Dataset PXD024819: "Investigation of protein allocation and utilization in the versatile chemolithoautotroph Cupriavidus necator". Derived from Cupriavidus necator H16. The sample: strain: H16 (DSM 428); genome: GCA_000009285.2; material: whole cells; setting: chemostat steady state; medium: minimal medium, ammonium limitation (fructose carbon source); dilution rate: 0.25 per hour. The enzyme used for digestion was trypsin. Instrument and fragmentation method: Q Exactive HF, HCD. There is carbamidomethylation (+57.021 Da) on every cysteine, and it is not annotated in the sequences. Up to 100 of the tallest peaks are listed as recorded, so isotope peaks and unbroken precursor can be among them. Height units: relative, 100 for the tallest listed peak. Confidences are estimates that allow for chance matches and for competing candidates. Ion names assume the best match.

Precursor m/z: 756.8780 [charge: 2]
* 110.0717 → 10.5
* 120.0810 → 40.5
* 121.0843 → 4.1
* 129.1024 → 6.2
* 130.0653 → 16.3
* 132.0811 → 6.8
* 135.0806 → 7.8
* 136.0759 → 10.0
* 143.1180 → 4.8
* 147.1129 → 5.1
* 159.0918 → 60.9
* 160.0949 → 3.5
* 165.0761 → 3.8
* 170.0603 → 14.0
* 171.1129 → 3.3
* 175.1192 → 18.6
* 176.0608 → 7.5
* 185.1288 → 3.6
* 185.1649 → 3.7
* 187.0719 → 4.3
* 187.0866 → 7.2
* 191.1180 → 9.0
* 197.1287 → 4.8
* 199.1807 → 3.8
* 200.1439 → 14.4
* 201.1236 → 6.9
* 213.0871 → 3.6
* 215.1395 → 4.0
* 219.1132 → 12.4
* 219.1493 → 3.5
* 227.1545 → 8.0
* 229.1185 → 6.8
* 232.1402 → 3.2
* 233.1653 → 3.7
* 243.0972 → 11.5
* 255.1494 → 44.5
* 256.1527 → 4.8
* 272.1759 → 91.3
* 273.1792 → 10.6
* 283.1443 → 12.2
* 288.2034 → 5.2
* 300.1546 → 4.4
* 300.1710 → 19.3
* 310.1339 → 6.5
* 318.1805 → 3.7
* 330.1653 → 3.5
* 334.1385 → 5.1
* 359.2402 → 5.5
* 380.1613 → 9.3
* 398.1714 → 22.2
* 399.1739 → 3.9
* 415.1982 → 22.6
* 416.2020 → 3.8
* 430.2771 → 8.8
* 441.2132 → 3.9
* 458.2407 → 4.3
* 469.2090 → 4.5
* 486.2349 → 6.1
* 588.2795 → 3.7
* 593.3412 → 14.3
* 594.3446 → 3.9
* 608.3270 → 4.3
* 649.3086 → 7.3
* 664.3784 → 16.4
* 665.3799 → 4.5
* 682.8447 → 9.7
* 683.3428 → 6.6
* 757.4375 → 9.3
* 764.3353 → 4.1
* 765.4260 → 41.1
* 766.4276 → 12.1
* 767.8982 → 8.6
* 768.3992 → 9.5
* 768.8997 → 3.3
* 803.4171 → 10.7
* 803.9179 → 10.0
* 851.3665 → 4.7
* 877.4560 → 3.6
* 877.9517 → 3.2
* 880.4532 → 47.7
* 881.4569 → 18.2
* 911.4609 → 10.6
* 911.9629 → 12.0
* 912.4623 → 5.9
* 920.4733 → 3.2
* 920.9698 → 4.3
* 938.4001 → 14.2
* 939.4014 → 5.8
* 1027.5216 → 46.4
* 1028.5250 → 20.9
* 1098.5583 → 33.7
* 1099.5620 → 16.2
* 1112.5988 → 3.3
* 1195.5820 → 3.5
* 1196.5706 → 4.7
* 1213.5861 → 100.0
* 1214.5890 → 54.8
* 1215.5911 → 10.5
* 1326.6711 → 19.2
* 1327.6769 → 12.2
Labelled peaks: 175.1192 -> y1 +R | 288.2034 -> y2 +L | 359.2402 -> y3 +A | 430.2771 -> y4 +A | 593.3412 -> y5 +Y | 664.3784 -> y6 +A | 765.4260 -> y7 +T | 880.4532 -> y8 +D | 1027.5216 -> y9 +F | 1098.5583 -> y10 +A | 1213.5861 -> y11 +D | 1326.6711 -> y12 +L | 300.1710 -> b2 +WL | 415.1982 -> b3 +D | 486.2349 -> b4 +A | 1195.5820 -> y11-H2O | 272.1759 -> a2 | 458.2407 -> a4 | 185.1288 -> AL internal | 187.0719 -> DA internal | 191.1180 -> AF-CO internal | 201.1236 -> LD-CO internal | 219.1132 -> AF internal | 229.1185 -> LD internal | 300.1546 -> LDA internal | 334.1385 -> DAF internal | 120.0810 -> immonium F | 136.0759 -> immonium Y | 159.0918 -> immonium W | 121.0843 -> immonium F 13C | 160.0949 -> immonium W 13C | 273.1792 -> a2 13C | 416.2020 -> b3 13C | 594.3446 -> y5 13C | 665.3799 -> y6 13C | 766.4276 -> y7 13C | 881.4569 -> y8 13C | 1028.5250 -> y9 13C | 1099.5620 -> y10 13C | 1214.5890 -> y11 13C | 1215.5911 -> y11 13C2 | 1327.6769 -> y12 13C
Assignment: WLDAFDTAYAALR
Est. probability: 99%
Modifications: none; Molecular formula: C71H101N17O20; Mass error: +0.4 ppm; From protein: 5-methyltetrahydropteroyltriglutamate--homocysteine methyltransferase (metE, Q0K0V6); Neutral mass: 1511.741 Da; Termini: one end was not made by the enzyme